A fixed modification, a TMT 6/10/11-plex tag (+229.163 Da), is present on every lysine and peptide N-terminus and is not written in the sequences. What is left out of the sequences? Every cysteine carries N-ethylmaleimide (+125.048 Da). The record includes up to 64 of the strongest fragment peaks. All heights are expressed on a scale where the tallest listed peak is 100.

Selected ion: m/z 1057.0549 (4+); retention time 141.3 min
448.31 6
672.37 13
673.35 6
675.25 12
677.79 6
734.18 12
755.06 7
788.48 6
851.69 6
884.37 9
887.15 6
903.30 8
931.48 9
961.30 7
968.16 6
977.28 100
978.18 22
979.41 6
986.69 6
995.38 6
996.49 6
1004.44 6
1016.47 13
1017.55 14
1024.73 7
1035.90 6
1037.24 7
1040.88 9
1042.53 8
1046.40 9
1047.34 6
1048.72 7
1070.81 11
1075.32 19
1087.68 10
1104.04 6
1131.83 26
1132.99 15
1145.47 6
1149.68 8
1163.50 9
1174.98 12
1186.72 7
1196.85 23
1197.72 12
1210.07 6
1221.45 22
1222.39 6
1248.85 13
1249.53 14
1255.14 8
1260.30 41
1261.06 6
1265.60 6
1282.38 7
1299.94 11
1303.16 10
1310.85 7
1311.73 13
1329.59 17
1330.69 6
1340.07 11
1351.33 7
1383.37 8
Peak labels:
* 448.31 = y4
* 675.25 = y6
* 788.48 = y7
* 1016.47 = y8
* 1087.68 = y9
* 1329.59 = y11
* 734.18 = b9++
* 977.28 = b14++
* 1075.32 = b16++
* 1131.83 = b17++
* 1340.07 = b21++
* 1383.37 = b22++
* 1260.30 = b30+++
* 1311.73 = b20++ or y11-H2O
* 1330.69 = y11 isotope
ID: DLKPTNILLGDEGQPVLMDLGSMNQACIQVEGSR (near certain, 99%)
PTMs: only the fixed ones; Molecular formula: C175[13C]8H304N46[15N]2O59S3; Matched intensity: 41%; Bonds covered: 12 of 33; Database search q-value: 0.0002; Precursor neutral mass: 4224.190 Da

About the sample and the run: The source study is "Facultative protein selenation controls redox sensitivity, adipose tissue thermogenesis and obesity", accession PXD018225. The specimen is from Mus musculus. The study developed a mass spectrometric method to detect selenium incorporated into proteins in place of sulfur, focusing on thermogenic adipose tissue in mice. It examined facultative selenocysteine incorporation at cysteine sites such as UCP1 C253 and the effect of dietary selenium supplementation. The proteins had been digested by trypsin. For these measurements the instrument was LTQ Orbitrap Velos and fragmentation was done by CID. MS2 resolution: low (0.5 m/z tolerance).